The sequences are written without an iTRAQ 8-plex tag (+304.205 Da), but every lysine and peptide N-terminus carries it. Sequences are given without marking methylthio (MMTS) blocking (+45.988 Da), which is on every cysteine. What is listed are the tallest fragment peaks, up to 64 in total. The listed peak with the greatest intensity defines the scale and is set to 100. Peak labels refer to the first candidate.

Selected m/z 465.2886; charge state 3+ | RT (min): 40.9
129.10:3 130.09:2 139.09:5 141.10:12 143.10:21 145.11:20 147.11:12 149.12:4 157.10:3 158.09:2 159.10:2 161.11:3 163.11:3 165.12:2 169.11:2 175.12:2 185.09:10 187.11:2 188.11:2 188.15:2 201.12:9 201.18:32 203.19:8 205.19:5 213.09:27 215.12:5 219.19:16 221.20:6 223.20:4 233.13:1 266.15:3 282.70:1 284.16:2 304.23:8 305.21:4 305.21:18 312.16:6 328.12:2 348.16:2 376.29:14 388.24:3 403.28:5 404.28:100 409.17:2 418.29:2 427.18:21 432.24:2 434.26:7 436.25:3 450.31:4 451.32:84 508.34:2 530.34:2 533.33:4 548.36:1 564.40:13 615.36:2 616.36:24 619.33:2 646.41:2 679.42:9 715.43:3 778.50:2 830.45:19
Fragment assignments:
| m/z | ion |
|---|---|
| 451.32 | y1 |
| 564.40 | y2 |
| 282.70 | y2 2+ |
| 679.42 | y3 |
| 778.50 | y4 |
| 404.28 | b1 |
| 616.36 | b3 |
| 715.43 | b4 |
| 830.45 | b5 |
| 376.29 | a1 |
| 305.21 | whole tag |
Suggested sequence: VPDVDIK - 0.98
PTMs: only the fixed ones | Calculated mass: 1392.8438 Da | Mass error: +0.1 ppm | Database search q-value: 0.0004 | Neutral mass: 1392.844 Da | Order taken from the database: P2-D3

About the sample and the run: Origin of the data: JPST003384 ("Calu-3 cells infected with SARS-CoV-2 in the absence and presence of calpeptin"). The sample under study is from Homo sapiens. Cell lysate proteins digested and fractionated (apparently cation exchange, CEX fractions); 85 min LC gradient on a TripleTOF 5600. Conditions of this sample: strain: Calu-3; material: cells. For digestion, trypsin was used. Mass spectrometer: TripleTOF 5600.